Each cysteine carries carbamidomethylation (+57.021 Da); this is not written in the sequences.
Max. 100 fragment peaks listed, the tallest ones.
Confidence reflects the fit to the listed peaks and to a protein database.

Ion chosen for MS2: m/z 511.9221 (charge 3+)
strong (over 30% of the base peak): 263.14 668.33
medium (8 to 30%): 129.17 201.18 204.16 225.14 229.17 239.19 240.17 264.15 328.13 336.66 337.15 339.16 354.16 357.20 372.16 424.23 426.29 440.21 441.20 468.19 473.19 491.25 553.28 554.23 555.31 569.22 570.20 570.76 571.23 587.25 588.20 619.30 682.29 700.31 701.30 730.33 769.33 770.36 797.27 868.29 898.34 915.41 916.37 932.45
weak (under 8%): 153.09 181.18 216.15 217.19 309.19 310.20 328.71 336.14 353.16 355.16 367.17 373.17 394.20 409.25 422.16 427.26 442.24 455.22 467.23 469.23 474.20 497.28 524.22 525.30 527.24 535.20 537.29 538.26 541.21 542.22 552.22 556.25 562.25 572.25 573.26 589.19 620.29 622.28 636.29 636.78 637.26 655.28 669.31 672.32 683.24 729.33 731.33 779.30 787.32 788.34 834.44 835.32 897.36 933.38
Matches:
- FSHTNLSQKPMPF | firm
Modifications: none; Theoretical neutral mass: 1532.7446 Da; Precursor mass error: -0.1 ppm; Intensity explained: 30%; From protein: Aldose 1-epimerase (Tery_3963, Q10XN6); Position in protein: 144-156; Protein's organism: Trichodesmium erythraeum; Observed mass: 1532.744 Da; Specificity: one end was not made by the enzyme
Peak identities: y2 = 263.14 | b3-H2O = 354.16 | b3 = 372.16 | b4-H2O = 455.22 | b4 = 473.19 | y4 = 491.25 | b5-H2O = 569.22 | b10++ = 571.23 | b5 = 587.25 | y5 = 619.30 | b11++ = 636.29 | b6-H2O = 682.29 | b6 = 700.31 | y6-NH3 = 730.33 | b7-H2O = 769.33 | b7 = 787.32 | y7 = 834.44 | b8 = 915.41 | b8 13C = 916.37

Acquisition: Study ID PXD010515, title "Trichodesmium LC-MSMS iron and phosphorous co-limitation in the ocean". The sample comes from Trichodesmium erythraeum IMS101. Sample conditions: strain: IMS101. Digestion was done with trypsin. MS instrument: Orbitrap Fusion. MS2 resolution: low (0.5 m/z tolerance).